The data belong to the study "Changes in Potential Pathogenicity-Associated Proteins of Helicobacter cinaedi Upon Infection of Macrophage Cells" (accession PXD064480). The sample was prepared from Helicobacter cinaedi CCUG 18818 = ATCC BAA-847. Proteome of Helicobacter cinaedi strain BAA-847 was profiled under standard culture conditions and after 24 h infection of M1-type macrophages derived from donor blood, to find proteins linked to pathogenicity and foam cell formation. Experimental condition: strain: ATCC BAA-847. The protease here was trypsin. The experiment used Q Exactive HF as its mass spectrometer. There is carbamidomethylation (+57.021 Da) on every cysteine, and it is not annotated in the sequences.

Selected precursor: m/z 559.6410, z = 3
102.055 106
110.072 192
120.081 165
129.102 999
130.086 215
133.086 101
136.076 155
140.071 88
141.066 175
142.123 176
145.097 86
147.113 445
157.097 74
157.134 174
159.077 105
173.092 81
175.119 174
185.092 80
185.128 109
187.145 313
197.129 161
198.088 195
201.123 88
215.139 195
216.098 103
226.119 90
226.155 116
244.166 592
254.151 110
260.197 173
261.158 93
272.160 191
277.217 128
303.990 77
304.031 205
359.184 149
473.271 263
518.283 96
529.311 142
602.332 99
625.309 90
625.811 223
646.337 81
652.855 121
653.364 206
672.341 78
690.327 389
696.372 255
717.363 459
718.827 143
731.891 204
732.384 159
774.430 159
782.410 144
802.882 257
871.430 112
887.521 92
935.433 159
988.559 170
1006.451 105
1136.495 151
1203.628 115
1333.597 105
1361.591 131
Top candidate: ITASTSQTLKQEELK
Assignment confidence: 0.99
Precursor error: +1.2 ppm
From protein: Uncharacterized protein (HCBAA847_1761, A0AAI8QGT0)
Location: 3-17
Stretches of unproven order: S6-Q7
Interpreted peaks:
129.102  y1-H2O
147.113  y1
187.145  a2
696.372  y12²⁺
130.086  y1-NH3
731.891  y13²⁺
215.139  b2
260.197  y2
988.559  y8
197.129  b2-H2O
774.430  y6
782.410  y14²⁺
652.855  y11²⁺
102.055  imm(E)
602.332  y10²⁺
518.283  y4
887.521  y7
646.337  y5